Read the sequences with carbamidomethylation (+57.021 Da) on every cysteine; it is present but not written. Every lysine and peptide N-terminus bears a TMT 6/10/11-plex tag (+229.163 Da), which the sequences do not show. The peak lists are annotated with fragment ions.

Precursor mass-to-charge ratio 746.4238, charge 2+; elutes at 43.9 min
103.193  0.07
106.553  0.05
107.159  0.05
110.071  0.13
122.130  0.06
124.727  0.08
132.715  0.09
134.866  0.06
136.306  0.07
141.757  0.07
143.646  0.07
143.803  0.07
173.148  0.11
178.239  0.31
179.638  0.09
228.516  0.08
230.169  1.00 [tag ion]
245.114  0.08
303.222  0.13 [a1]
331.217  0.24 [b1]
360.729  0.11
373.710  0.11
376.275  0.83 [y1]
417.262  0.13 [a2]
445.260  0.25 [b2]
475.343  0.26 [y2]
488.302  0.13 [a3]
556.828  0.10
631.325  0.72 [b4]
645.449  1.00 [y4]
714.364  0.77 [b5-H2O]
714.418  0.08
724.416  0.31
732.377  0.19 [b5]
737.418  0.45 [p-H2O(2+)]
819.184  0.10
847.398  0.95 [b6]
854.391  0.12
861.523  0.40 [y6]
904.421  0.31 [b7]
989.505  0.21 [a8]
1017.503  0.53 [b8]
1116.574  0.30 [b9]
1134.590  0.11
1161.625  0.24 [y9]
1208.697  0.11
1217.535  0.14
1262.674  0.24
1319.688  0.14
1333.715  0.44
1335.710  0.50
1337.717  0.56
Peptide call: TNADTDGLVK, probability 99%
PTMs: only the fixed ones | Calculated monoisotopic mass: 1490.8346 Da | Mass error: -1.1 ppm | Share of listed intensity explained: 66% | Cleavages seen: 8 of 9 | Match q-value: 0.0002 | Protein's organism: Felis catus | Neutral mass: 1490.833 Da | Residues the ladder does not order: A3-D4

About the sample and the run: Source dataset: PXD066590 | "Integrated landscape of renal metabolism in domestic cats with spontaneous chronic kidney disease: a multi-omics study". Origin (species): Felis catus. Sample details: material: kidney cortex. The digest was prepared with trypsin. Instrument = Orbitrap Fusion Lumos.